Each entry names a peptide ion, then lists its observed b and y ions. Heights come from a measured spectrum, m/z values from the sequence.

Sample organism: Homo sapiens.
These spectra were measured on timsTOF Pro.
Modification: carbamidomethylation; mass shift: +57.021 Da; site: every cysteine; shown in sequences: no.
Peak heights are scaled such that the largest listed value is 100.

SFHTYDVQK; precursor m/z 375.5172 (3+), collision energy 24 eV
[473.21, 100] b4; [374.24, 94] y3; [372.17, 87] b3; [652.33, 87] y5; [489.27, 84] y4; [751.30, 60] b6
[753.38, 42] y6

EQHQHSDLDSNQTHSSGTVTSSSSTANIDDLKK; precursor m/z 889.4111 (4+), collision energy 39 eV
[845.47, 100] y7; [916.51, 96] y8; [618.35, 74] y5; [995.42, 72] b18²⁺; [731.43, 71] y6; [596.31, 57] y11²⁺
[509.28, 53] y9²⁺; [1017.56, 52] y9; [733.87, 49] y14²⁺; [1104.59, 48] y10; [639.83, 43] y12²⁺; [1090.45, 40] b9
[523.23, 39] b4; [258.11, 36] b2; [1191.62, 36] y11; [1095.48, 36] b20²⁺; [949.47, 34] y19²⁺; [388.29, 33] y3
[1044.95, 31] b19²⁺; [710.30, 31] b12²⁺; [503.32, 30] y4; [1018.00, 29] y20²⁺; [589.25, 28] b10²⁺; [488.22, 27] b8²⁺
[660.28, 27] b5; [275.21, 26] y2; [552.80, 25] y10²⁺; [1657.69, 25] b14; [862.44, 25] y17²⁺; [1412.60, 24] b27²⁺
[646.27, 24] b11²⁺; [872.87, 22] b15²⁺; [905.96, 22] y18²⁺; [1068.52, 22] y21²⁺; [1278.65, 21] y12; [458.76, 20] y8²⁺
[1233.09, 19] y24²⁺; [683.35, 19] y13²⁺; [1138.99, 18] b21²⁺; [431.68, 18] b7²⁺; [829.35, 18] b14²⁺; [423.24, 18] y7²⁺
[545.73, 17] b9²⁺; [1189.58, 17] y23²⁺; [1320.06, 17] b25²⁺; [395.17, 15] b3; [1290.60, 15] y25²⁺; [1466.73, 14] y14
[783.40, 13] y15²⁺; [1269.54, 13] b24²⁺; [747.32, 12] b6; [916.38, 12] b16²⁺; [944.89, 12] b17²⁺; [1177.49, 12] b10
[760.82, 10] b13²⁺; [1355.58, 10] b26²⁺; [1365.69, 10] y13; [1182.51, 8] b22²⁺; [975.43, 7] b8; [1226.02, 5] b23²⁺
[330.65, 3] b5²⁺; [862.34, 3] b7; [1291.53, 3] b11; [1584.17, 3] b30²⁺

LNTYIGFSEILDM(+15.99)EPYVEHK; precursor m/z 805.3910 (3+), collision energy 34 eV
[961.96, 100] y16²⁺; [772.40, 93] y6; [1094.02, 88] y18²⁺; [605.33, 77] b5; [413.21, 66] y3; [524.74, 61] y8²⁺
[386.70, 56] y6²⁺; [803.38, 53] y13²⁺; [905.42, 48] y15²⁺; [284.17, 46] y2; [512.28, 46] y4; [896.45, 44] b8
[638.80, 42] y10²⁺; [492.25, 36] b4; [876.91, 35] y14²⁺; [1043.50, 35] y17²⁺; [228.13, 34] b2; [675.35, 33] y5
[759.86, 30] y12²⁺; [695.34, 22] y11²⁺; [1151.04, 19] y19²⁺; [329.18, 18] b3; [901.44, 18] y7; [1276.59, 18] y10
[1048.48, 16] y8; [809.42, 15] b7; [1163.50, 14] y9; [1138.58, 8] b10

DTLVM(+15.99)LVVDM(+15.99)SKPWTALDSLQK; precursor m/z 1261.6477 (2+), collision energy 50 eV
[429.23, 100] b4; [774.44, 92] y7; [388.26, 91] y3; [689.35, 91] b6; [788.42, 78] b7; [475.29, 75] y4

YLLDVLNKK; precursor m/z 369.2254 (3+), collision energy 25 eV
[716.43, 100] y6; [389.25, 71] y3; [601.40, 67] y5; [277.15, 59] b2; [275.21, 54] y2; [502.33, 48] y4
[717.42, 46] b6; [829.51, 40] y7; [505.27, 9] b4

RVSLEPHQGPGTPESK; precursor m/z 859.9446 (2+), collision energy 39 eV
[715.36, 100] y7; [585.34, 75] b5; [460.24, 64] y4; [1259.65, 54] b12; [819.45, 53] b7; [1004.53, 51] b9
[256.18, 37] b2; [1134.55, 34] y11; [618.31, 11] y6

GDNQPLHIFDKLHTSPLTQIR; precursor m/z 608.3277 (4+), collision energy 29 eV
[517.31, 100] y4; [287.10, 57] b3; [778.43, 54] y13²⁺; [416.26, 49] y3; [915.53, 44] y8; [583.34, 43] y10²⁺
[407.74, 32] y7²⁺; [903.50, 30] y15²⁺; [630.39, 29] y5; [647.39, 28] y11²⁺; [1408.79, 28] y12; [625.29, 26] b6
[727.45, 25] y6; [364.23, 24] y6²⁺; [1008.57, 24] y17²⁺; [814.48, 23] y7; [1129.62, 23] y19²⁺; [834.98, 22] y14²⁺
[526.80, 22] y9²⁺; [1165.67, 22] y10; [704.90, 21] y12²⁺; [288.20, 21] y2; [762.35, 19] b7; [1052.58, 18] y9
[875.44, 13] b8; [458.27, 5] y8²⁺

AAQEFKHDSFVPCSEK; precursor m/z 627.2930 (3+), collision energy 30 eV
[620.27, 100] y5; [630.80, 28] b11²⁺; [523.22, 27] y4; [310.64, 22] y5²⁺; [581.27, 20] b10²⁺; [603.27, 20] y10²⁺
[740.85, 17] y12²⁺; [869.40, 17] y14²⁺; [866.41, 17] y7; [534.74, 16] y9²⁺; [719.34, 16] y6; [400.18, 15] b4
[464.22, 15] b8²⁺; [507.74, 14] b9²⁺; [904.92, 14] y15²⁺; [406.71, 14] b7²⁺; [805.37, 14] y13²⁺; [667.31, 12] y11²⁺
[927.43, 12] b8; [363.19, 11] y3; [276.16, 11] y2; [547.25, 10] b5; [812.40, 10] b7; [759.35, 10] b13²⁺
[1161.53, 9] b10; [1205.53, 8] y10; [1068.47, 8] y9; [953.44, 7] y8; [675.35, 7] b6; [867.38, 6] b15²⁺
[1260.60, 4] b11; [1333.62, 3] y11; [1014.46, 2] b9; [271.14, 2] b3